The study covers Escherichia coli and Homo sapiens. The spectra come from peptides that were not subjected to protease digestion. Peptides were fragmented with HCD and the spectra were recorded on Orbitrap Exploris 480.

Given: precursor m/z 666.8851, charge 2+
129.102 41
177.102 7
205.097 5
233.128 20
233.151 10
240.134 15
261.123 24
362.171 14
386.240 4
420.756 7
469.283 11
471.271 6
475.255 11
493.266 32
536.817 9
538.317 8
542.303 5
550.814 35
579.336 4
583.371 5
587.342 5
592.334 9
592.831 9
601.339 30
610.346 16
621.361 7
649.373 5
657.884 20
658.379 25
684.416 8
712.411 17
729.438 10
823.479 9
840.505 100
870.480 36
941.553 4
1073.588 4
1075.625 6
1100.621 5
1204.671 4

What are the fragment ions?
- y2 +TL, 233.151
- y4 +PY, 493.266
- y5 +K, 621.361
- y9, 1075.625
- y9 2+, 538.317
- y10 +E, 1204.671
- b4, 471.271
- b6 +QI, 712.411
- b7 +K, 840.505
- b7 2+, 420.756
- b8 2+ +P, 469.283
- b9 +Y, 1100.621
- b9 2+, 550.814
- b10 2+ +T, 601.339
- y4-H2O, 475.255
- b2-H2O, 240.134
- b7-NH3, 823.479
- b9-NH3 2+, 542.303
- b10-H2O 2+, 592.334
- b10-NH3 2+, 592.831
- a6, 684.416
- p-H2O 2+, 657.884
- p-NH3 2+, 658.379
- int. PY-CO, 233.128
- int. PY, 261.123
- int. PYT, 362.171

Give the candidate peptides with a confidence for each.
  KEGRQIKPYTL - 99%

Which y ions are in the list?
y2, y4, y5, y9 and y10.

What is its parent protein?
Proteasome subunit beta type-3 (PSMB3, P49720, Homo sapiens), residues 77 to 87.

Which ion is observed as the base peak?
The ion b7 gives the peak at m/z 840.505; it corresponds to the first 7 residues (KEGRQIK), charge 1+.